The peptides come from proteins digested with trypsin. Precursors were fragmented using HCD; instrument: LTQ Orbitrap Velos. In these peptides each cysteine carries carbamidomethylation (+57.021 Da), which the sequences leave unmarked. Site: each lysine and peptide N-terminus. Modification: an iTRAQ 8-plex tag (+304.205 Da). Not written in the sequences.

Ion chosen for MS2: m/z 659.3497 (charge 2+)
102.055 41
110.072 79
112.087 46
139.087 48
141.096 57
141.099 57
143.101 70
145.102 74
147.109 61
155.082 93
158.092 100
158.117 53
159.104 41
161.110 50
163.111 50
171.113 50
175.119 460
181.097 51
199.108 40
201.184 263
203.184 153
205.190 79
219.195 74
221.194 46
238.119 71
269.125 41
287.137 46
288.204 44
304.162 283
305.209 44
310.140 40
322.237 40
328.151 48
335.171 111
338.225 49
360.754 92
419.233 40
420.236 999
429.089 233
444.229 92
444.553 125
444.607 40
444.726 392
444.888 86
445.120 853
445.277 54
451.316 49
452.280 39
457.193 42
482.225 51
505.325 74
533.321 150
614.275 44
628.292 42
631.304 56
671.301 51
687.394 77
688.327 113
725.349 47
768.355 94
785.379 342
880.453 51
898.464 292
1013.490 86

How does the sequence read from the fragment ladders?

The precursor sits at m/z 659.3497 with charge 2+, so the neutral mass is 1316.685 Da.

In the y series, reading runs from the C-terminus and begins at water plus a proton (19.018):
y1 175.119: +156.101 = R
y2 304.162: +129.043 = E
y ion 631.304: +327.142 = residues left unassigned
y ion 688.327: +57.023 = G
y ion 785.379: +97.052 = P
y ion 898.464: +113.085 = L/I
Gap from the last y ion to MH+: 419.23 = D with the terminal +304.21

b series read N-terminus first; origin at a proton (1.007):
b1 420.236: +419.229 = D with the terminal +304.21
b2 533.321: +113.085 = L/I
b4 687.394: +154.073 = maybe G + P; order not shown

What the steps support is DLPG[327.142 Da]ER; they leave the rest open. I and L are not distinguished.

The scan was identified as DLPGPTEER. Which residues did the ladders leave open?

PTE accounts for the 327.142 gap (calc. 327.143).
Calculated mass 1316.688 Da; observed 1316.685 Da.

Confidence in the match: 99%
Peaks accounted for: 102.06 (imm(E)) | 112.09 (imm(R-NH3)) | 155.08 (int. PG) | 158.09 (y1-NH3) | 171.11 (int. PT-CO) | 175.12 (y1) | 181.10 (int. PT-H2O) | 199.11 (int. PT) | 287.14 (y2-NH3) | 304.16 (y2) | 305.21 (intact tag) | 310.14 (int. PTE-H2O) | 328.15 (int. PTE) | 420.24 (b1) | 457.19 (int. PTEE) | 482.23 (int. PGPTE) | 505.33 (a2) | 533.32 (b2) | 614.28 (y5-NH3) | 631.30 (y5) | 671.30 (y6-NH3) | 687.39 (b4) | 688.33 (y6) | 768.36 (y7-NH3) | 785.38 (y7) | 880.45 (y8-H2O) | 898.46 (y8)